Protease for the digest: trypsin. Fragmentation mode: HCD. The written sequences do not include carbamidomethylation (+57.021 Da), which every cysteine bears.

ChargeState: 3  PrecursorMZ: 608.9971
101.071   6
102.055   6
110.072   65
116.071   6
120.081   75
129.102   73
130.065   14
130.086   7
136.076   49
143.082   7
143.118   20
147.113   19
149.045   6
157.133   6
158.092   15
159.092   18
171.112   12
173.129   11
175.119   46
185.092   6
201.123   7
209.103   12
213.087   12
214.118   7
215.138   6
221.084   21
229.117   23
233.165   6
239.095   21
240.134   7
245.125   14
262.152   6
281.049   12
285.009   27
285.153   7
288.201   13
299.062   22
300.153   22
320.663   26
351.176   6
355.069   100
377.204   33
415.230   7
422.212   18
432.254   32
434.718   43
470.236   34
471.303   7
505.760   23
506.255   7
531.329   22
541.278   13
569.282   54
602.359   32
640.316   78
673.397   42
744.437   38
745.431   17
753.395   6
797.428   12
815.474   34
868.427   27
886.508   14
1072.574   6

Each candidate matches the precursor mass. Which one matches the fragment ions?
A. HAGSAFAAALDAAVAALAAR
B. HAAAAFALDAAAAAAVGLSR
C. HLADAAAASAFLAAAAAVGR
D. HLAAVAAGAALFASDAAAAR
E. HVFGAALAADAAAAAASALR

Answer: B

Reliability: 99%
Marked peaks: {"110.072": "imm(H)", "120.081": "imm(F)", "143.082": "AA internal", "143.118": "AV-28 internal", "158.092": "y1-17", "171.112": "AV internal", "173.129": "LS-28 internal", "175.119": "y1", "201.123": "LS internal", "209.103": "b2", "214.118": "AAA internal", "229.117": "LD internal", "245.125": "y2-17", "262.152": "y2", "285.153": "AAAA internal", "300.153": "ALD internal", "320.663": "b7(2+)", "351.176": "b4", "377.204": "b8(2+)", "415.230": "y4-17", "422.212": "b5", "432.254": "y4", "434.718": "b9(2+)", "470.236": "b10(2+)", "505.760": "b11(2+)", "531.329": "y5", "541.278": "b12(2+)", "569.282": "b6", "602.359": "y6", "640.316": "b7", "673.397": "y7", "744.437": "y8", "753.395": "b8", "815.474": "y9", "868.427": "b9", "886.508": "y10", "1072.574": "y12"}